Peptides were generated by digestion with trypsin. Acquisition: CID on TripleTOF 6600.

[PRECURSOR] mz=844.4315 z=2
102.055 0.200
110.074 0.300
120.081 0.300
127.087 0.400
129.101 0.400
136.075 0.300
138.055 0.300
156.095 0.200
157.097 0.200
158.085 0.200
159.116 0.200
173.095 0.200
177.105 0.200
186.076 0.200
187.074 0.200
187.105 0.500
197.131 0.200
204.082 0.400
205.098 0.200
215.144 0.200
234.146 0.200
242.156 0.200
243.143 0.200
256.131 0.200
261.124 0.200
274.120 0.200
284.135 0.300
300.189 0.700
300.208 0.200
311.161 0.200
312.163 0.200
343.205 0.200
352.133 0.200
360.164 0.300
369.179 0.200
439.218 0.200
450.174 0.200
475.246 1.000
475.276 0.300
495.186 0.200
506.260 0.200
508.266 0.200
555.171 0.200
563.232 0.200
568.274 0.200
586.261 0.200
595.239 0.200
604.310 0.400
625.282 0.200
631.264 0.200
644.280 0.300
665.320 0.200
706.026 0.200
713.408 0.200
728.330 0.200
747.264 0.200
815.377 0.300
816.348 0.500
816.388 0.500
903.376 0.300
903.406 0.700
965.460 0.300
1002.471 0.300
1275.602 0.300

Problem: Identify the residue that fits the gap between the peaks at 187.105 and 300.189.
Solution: The gap comes to 113.084. The residue that fits is leucine or isoleucine (L/I), residue mass 113.084.

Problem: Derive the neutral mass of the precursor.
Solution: It comes to 1686.848 Da, via (m/z − 1.00728) × 2.

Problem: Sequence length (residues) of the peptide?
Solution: It contains 16 residues.

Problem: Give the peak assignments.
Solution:
  234.146 y2+
  475.246 y5+
  816.388 y8+
  903.406 y9+
  1002.471 y10+
  1275.602 y12+
  187.105 b2+
  300.189 b3+
  129.101 y1-H2O+
  586.261 y11-NH3++
  102.055 Imm-E

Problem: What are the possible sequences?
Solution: SVIISWVSPDEPGSSK
Estimated probability: 0.99

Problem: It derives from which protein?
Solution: Purple acid phosphatase (G4B88_025827, A0A7J6G5V2), residues 76 to 91; number of other genes with the same peptide: 2.

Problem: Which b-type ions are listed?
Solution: b2 and b3.

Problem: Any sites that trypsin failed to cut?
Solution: No, none.

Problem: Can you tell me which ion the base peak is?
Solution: m/z 475.246 = y5+; the last 5 residues (PGSSK), charge 1+.